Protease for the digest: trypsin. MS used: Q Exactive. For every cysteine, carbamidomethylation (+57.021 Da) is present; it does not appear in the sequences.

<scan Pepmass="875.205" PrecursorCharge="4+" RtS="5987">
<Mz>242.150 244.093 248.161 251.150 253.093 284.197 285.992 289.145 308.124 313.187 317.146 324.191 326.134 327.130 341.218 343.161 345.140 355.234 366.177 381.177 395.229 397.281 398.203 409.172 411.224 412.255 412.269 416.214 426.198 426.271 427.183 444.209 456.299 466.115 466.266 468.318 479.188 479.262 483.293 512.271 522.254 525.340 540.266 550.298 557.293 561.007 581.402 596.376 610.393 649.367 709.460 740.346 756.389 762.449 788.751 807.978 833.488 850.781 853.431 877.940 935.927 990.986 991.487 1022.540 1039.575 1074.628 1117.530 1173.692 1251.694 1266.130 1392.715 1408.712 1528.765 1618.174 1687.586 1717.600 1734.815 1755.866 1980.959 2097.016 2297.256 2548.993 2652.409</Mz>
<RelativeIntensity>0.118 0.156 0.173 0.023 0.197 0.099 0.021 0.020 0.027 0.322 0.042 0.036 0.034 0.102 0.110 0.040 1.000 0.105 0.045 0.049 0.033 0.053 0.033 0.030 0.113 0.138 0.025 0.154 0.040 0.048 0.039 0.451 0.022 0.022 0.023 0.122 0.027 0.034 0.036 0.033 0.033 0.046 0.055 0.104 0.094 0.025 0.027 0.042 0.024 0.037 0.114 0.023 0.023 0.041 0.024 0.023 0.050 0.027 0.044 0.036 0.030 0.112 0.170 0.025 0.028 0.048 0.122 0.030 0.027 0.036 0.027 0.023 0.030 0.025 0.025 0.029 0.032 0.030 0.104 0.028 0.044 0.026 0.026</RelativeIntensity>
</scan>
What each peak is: y2 at 248.161 | y3 at 411.224 | y4 at 540.266 | y6 at 740.346 | y7 at 853.431 | y13 at 1528.765 | y15^2 at 877.940 | y17 at 1980.959 | y17^2 at 990.986 | b3 at 345.140 | b4 at 444.209 | b5 at 557.293 | b7 at 756.389 | b10 at 1039.575 | y4-H2O at 522.254 | b3-H2O at 327.130 | b4-H2O at 426.198 | b4-NH3 at 427.183 | a3 at 317.146 | a4 at 416.214 | internal-IQ at 242.150 | internal-DQ at 244.093 | internal-IH at 251.150 | internal-HD at 253.093 | internal-ALV at 284.197 | internal-IQA at 313.187 | internal-QVI at 341.218 | internal-DQV at 343.161 | internal-ALVA at 355.234 | internal-IHD at 366.177 | internal-LVAL at 397.281 | internal-VIQA at 412.255 | internal-IQAL at 426.271 | internal-HDPE at 479.188 | internal-LIHD at 479.262 | y17^2+i at 991.487
Possible sequences: {"TDQVIQALVALIHDPEPEHPLRGDLAEEYTK": "90%"}
Cleavages seen: 13 of 30
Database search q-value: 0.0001